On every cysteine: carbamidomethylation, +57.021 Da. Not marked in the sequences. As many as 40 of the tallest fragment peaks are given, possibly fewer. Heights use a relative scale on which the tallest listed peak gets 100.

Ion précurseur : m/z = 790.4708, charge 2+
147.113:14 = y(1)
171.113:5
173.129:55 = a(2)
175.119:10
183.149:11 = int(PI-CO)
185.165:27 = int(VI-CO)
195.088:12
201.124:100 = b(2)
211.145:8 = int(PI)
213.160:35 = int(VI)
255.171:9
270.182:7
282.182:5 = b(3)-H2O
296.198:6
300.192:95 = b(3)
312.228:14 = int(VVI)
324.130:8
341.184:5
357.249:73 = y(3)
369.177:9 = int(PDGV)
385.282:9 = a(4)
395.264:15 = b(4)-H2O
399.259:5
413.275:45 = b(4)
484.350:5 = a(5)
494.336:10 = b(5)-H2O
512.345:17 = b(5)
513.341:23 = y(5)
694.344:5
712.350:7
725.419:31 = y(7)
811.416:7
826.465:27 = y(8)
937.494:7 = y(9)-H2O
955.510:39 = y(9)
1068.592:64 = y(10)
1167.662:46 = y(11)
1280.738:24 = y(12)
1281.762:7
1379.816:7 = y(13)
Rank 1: TVVIVIETPDGVPIK
Estimated confidence: 0.99
Error: +2.4 ppm | Matched intensity: 90% | Protein's organism: Rattus norvegicus | Neutral mass: 1578.927 Da

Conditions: Organism: Rattus norvegicus. Recorded for this sample: strain: Sprague-Dawley; material: liver; treatment: disulfiram; dose: 100 mg/kg body weight; medium: standard diet; time: 12 weeks. enzyme=trypsin. Fragmentation by HCD; spectra measured on Q Exactive.